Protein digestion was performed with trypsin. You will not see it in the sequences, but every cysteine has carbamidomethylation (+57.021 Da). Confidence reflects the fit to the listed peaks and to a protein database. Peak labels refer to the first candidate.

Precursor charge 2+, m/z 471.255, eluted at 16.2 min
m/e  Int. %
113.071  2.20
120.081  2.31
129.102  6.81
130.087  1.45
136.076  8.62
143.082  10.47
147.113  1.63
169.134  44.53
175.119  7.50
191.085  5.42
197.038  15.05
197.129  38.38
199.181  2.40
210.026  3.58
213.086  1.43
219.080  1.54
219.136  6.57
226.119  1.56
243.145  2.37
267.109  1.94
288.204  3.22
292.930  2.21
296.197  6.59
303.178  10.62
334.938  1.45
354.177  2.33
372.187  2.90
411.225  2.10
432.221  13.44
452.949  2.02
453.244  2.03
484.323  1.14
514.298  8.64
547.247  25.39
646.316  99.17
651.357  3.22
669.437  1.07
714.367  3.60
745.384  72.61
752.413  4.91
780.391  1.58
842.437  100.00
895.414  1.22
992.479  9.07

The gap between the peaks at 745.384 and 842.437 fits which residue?
Observed 97.053, residue mass 97.053, matched to proline (P).

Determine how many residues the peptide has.
Number of residues: 8.

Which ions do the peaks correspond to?
169.134 → a_2
175.119 → y_1
197.129 → b_2
296.197 → b_3
303.178 → y_2
411.225 → PVVD internal
432.221 → y_3
547.247 → y_4
646.316 → y_5
745.384 → y_6
842.437 → y_7

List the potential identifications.
VPVVDEQR
Estimated probability: 99%